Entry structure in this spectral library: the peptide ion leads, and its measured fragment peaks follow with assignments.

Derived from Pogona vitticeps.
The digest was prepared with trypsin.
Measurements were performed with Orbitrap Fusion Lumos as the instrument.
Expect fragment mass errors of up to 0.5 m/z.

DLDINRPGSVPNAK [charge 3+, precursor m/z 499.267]
173.33	8	?
201.31	45	a2
229.28	10	b2
344.25	6	b3
412.48	7	?
429.39	16	y4
453.29	9	?
463.46	6	y9++
464.45	6	?
481.41	9	?
484.44	6	?
493.40	7	?
495.38	10	?
504.93	19	?
513.33	5	?
519.21	6	?
520.35	13	y10++
521.07	15	?
525.19	6	?
528.53	17	y5
533.86	6	?
539.52	5	?
544.46	7	?
546.59	5	?
548.50	5	?
554.87	6	?
565.27	7	?
571.77	7	?
576.85	27	y11++
577.65	14	?
583.29	6	?
589.47	5	?
595.56	6	?
598.52	9	y6-NH3
601.56	6	?
603.62	8	?
608.71	5	?
611.22	6	?
615.53	5	y6
620.73	6	?
626.28	6	?
628.04	6	?
634.48	100	y12++
640.22	8	?
643.60	7	?
648.11	24	?
652.45	6	?
657.42	5	?
659.58	8	?
670.55	5	?
682.61	5	?
691.16	6	y13++
696.50	7	?
700.55	5	?
706.80	5	?
724.41	6	?
740.47	10	?
769.41	10	y8
792.59	6	?
811.51	11	?
839.50	22	?
856.57	5	?
1050.52	8	?
1121.54	7	?
Posterior probability: 99%

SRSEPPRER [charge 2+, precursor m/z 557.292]
175.13	12	y1
227.17	3	b2-NH3
244.22	2	b2
386.86	2	?
405.84	2	?
439.55	2	?
441.00	2	?
442.91	2	?
443.68	4	?
444.60	2	?
450.54	4	?
460.26	17	y3 or b4
463.01	6	?
465.11	6	?
470.46	7	?
479.42	31	?
481.66	3	?
483.58	3	?
485.08	4	?
488.83	3	?
491.15	4	?
493.54	6	?
495.71	3	?
498.54	4	?
499.69	3	?
500.54	5	?
504.95	8	?
505.98	4	?
508.07	6	?
510.29	5	?
513.78	5	?
515.08	8	?
517.27	4	?
518.57	8	?
519.78	4	?
522.03	4	?
524.36	6	?
527.51	28	?
533.47	4	?
536.30	19	?
539.01	9	?
539.95	17	?
542.24	5	?
545.52	6	?
548.60	100	p-H2O++
551.86	8	?
637.23	3	?
654.42	15	y5
687.58	3	?
708.04	3	?
721.34	3	?
726.61	7	?
727.33	4	?
732.56	5	?
760.29	2	?
768.53	3	?
769.57	6	?
783.37	3	y6
810.48	11	b7
852.46	3	y7-H2O
870.50	5	y7
929.58	4	?
939.52	16	b8
957.59	3	?
Posterior probability: 99%

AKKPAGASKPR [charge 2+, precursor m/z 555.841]
200.14	9	b2
257.18	2	?
310.27	1	?
328.29	7	b3
392.39	7	y8++
442.00	1	?
447.49	3	y9-H2O++
448.34	1	?
456.50	30	y9++
459.81	1	?
461.93	1	?
479.67	1	?
482.08	1	?
483.70	1	?
487.41	1	?
490.16	1	?
492.21	2	?
496.33	1	?
499.61	1	?
501.90	1	?
507.34	1	?
512.04	1	?
517.06	1	?
520.14	2	?
522.87	3	?
525.79	1	?
528.92	2	?
537.79	4	?
543.53	2	?
547.18	5	?
549.83	3	?
615.40	3	y6
645.43	1	?
667.43	2	?
686.41	4	y7
702.82	3	?
718.03	4	?
766.55	2	?
783.49	100	y8
813.51	2	?
834.43	1	?
884.53	2	?
911.60	8	y9
983.63	1	?
Posterior probability: 99%

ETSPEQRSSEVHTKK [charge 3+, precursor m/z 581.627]
185.22	5	?
195.15	3	?
203.22	4	?
213.11	6	b2-H2O
231.16	4	b2
254.19	3	?
257.19	4	?
282.19	3	?
300.23	5	?
306.72	2	?
376.28	4	y3
464.60	3	?
470.38	15	?
476.24	50	y12+++
493.34	3	?
495.32	3	y4-H2O
499.28	14	y13-H2O+++ or y13-NH3+++
505.21	22	y13+++
513.37	5	y4
515.40	3	?
518.47	2	?
524.41	4	?
526.08	3	?
527.37	5	?
536.47	7	y9++
538.75	4	?
549.25	3	?
555.35	5	?
557.64	3	?
560.49	4	?
563.90	15	?
569.63	14	?
570.25	19	?
572.96	9	?
575.99	100	p-H2O+++
591.85	6	?
600.35	19	y10++
601.02	6	?
612.46	4	y5
631.55	3	?
640.55	8	?
649.56	3	?
656.04	6	?
665.05	15	y11++
675.14	5	?
683.99	7	?
693.14	3	?
695.64	3	?
704.66	13	y12-H2O++
713.63	89	y12++
726.05	4	?
741.54	4	y6
748.10	11	y13-H2O++
757.12	70	y13++
781.12	3	?
790.10	8	?
798.69	8	?
799.53	4	?
807.61	11	y14++
814.43	2	?
913.45	3	?
1113.49	8	b10-H2O
1124.62	12	?
1212.55	5	b11-H2O
Posterior probability: 99%

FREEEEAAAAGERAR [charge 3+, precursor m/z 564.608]
175.44	16	?
202.03	10	?
437.16	16	y9++ or b7-H2O++
446.36	12	b7++
465.03	14	?
482.12	15	b8++
492.45	12	?
497.10	100	?
497.94	56	?
501.45	18	y10++
510.20	15	?
515.61	13	?
522.61	15	?
525.40	12	?
531.30	21	y4
535.69	14	?
543.66	17	?
545.02	18	?
550.27	15	?
553.31	29	?
555.52	16	?
559.37	36	?
559.84	81	?
571.37	21	y5-NH3
588.42	16	y5
609.82	14	?
615.50	13	?
621.43	11	?
625.51	11	?
630.44	22	y12++
638.36	21	?
642.39	26	y6-NH3
648.14	26	?
655.32	12	?
659.50	15	y6
663.24	15	?
665.31	10	?
667.18	11	?
669.03	18	?
673.44	12	?
681.83	54	?
682.51	26	?
686.06	14	?
691.41	13	b5
695.11	61	y13++
696.38	22	?
705.87	14	?
713.47	21	?
724.56	15	?
730.45	12	y7
733.69	14	?
745.11	55	?
750.21	11	?
759.56	31	b14++
764.53	13	?
768.61	23	?
776.46	10	?
782.25	16	?
799.49	14	?
820.39	27	b6
891.42	24	b7
962.45	22	b8
1033.50	14	b9
1290.56	15	b12
Posterior probability: 99%

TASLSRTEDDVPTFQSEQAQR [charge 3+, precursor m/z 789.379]
199.22	5	?
474.36	5	?
502.43	7	y4
529.44	10	?
538.90	6	?
574.50	5	?
587.63	10	?
596.56	34	y10++
631.45	9	y5
693.26	5	?
704.44	6	?
717.47	6	b7
718.46	33	y6
733.65	7	?
751.38	7	?
761.45	8	?
765.43	6	?
769.79	5	?
781.51	8	?
783.90	6	?
794.55	5	?
803.48	5	?
818.32	5	?
829.62	13	?
846.52	28	y7 or b8
860.53	6	?
862.56	6	?
866.55	6	?
886.49	6	?
891.46	6	?
899.64	5	?
904.50	14	?
908.54	6	?
915.67	6	?
917.39	5	?
923.41	6	?
941.58	6	?
944.55	5	b9-NH3
951.62	6	?
958.58	7	?
961.55	10	b9
967.42	5	?
975.53	9	y8-H2O
985.67	6	?
993.57	30	y8
995.76	9	?
997.63	5	?
1003.52	10	?
1045.76	11	?
1050.64	8	?
1053.81	6	?
1058.58	7	b10-H2O
1076.53	100	b10
1088.74	6	?
1094.59	24	y9
1097.79	14	y19++
1104.57	12	?
1125.66	7	?
1147.61	5	?
1157.58	6	b11-H2O
1173.63	13	y10-H2O
1175.58	86	b11
1191.59	54	y10
1373.68	8	b13
Posterior probability: 99%